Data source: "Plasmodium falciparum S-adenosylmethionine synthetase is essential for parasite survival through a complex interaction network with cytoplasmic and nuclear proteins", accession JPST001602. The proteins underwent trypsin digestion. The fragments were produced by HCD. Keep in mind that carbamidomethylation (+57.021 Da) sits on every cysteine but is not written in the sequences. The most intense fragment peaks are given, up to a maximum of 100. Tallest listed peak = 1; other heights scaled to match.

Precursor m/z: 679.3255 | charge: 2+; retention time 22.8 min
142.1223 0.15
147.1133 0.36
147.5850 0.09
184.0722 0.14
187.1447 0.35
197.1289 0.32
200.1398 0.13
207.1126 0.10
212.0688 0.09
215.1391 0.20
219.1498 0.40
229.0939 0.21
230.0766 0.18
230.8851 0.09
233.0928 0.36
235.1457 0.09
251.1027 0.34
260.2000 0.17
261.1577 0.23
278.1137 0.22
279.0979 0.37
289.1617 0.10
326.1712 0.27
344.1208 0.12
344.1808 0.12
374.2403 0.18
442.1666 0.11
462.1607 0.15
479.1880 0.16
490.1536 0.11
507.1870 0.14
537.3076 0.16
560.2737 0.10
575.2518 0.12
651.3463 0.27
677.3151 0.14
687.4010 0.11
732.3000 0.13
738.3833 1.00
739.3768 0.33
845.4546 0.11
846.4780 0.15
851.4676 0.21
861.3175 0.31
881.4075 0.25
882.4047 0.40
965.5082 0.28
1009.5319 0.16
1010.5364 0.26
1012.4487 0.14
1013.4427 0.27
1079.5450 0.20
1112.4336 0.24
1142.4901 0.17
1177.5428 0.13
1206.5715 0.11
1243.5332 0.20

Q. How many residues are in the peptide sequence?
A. Residues: 11.

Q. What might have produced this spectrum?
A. YDNNLSNYNLK (confidence 99%)

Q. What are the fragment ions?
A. y1 at 147.1133, a2 at 251.1027, y2 at 260.2000, b2 at 279.0979, y5^2+ at 326.1712, DNN internal at 344.1208, y3 at 374.2403, a4 at 479.1880, b4-NH3 at 490.1536, b4 at 507.1870, y4 at 537.3076, y5 at 651.3463, y6 at 738.3833, y7 at 851.4676, y8 at 965.5082, y9 at 1079.5450, y10-NH3 at 1177.5428